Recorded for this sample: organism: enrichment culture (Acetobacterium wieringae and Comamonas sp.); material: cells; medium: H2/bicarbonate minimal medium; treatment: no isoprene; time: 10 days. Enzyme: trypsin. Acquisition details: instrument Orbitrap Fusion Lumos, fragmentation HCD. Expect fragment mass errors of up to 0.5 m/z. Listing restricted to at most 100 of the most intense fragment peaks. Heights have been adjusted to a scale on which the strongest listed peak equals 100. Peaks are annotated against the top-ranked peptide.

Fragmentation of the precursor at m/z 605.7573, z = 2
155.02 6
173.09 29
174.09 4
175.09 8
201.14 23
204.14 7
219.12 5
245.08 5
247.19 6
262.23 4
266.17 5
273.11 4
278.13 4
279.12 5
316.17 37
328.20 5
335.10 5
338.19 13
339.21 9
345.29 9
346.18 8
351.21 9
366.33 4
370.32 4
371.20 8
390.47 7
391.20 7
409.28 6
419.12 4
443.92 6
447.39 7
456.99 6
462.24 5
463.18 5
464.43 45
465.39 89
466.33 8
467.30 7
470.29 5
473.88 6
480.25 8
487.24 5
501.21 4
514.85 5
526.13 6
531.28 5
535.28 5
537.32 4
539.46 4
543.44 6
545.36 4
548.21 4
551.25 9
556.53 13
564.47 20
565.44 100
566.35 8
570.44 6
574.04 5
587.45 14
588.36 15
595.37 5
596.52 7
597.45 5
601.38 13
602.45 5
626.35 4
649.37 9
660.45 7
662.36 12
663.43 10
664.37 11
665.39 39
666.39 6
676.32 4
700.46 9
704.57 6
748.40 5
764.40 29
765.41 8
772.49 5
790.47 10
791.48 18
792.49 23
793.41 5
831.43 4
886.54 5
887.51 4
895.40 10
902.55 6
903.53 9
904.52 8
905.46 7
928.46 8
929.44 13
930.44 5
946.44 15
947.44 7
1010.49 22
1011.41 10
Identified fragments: y6 (665.39); b3 (316.17); y7 (764.40); a2 (173.09); b2 (201.14); y9 (1010.49); y8 (895.40); y9 isotope (1011.41); y5 (551.25); y3 (351.21); y7 isotope (765.41); y4 (480.25); y2 (204.14); b6 (660.45); y6 isotope (666.39); y4-H2O (462.24); a4 (419.12)
Best hit: AEDMVNAEM[+15.9949]GK [very high, 98%]
Modifications: oxidation on M9
Chemical formula: C47H79N13O20S2
Theoretical neutral mass: 1209.5006 Da
Mass error: -0.4 ppm
Backbone bonds with an ion: 8 of 10
Order not fixed by the main ion series: A1-E2, G10-K11